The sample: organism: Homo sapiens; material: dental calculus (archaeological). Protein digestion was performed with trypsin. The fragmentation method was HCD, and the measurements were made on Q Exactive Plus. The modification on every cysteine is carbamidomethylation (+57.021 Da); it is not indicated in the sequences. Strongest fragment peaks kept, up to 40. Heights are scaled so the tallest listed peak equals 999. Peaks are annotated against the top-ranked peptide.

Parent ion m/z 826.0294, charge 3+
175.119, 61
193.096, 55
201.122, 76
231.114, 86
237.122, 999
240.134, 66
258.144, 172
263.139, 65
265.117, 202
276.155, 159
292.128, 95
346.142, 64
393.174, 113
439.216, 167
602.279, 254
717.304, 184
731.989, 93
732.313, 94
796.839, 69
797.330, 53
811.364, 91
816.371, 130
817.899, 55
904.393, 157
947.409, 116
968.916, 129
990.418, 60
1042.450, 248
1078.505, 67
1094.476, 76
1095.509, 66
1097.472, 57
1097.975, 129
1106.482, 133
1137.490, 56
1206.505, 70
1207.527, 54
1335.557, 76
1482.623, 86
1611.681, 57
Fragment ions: [(276.16, "y2"), (439.22, "y3"), (602.28, "y4"), (717.30, "y5"), (816.37, "y6"), (947.41, "y7"), (1094.48, "y8"), (811.36, "y13++"), (904.39, "y15++"), (968.92, "y16++"), (1042.45, "y17++"), (1106.48, "y18++"), (265.12, "b2"), (393.17, "b3"), (258.14, "y2-H2O"), (1097.47, "y18-H2O++"), (1097.98, "y18-NH3++"), (237.12, "a2"), (231.11, "int. MV"), (292.13, "int. YQ"), (346.14, "int. MVD")]
First choice: TYQFEGEARDNAFMVDYYEK (confidence 99%)
PTMs: none
Formula: C111H154N26O37S
Monoisotopic mass: 2475.0689 Da
Error: -1.0 ppm
Matched intensity: 75%
Bond coverage: 12 of 19
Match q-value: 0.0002
Precursor neutral mass: 2475.066 Da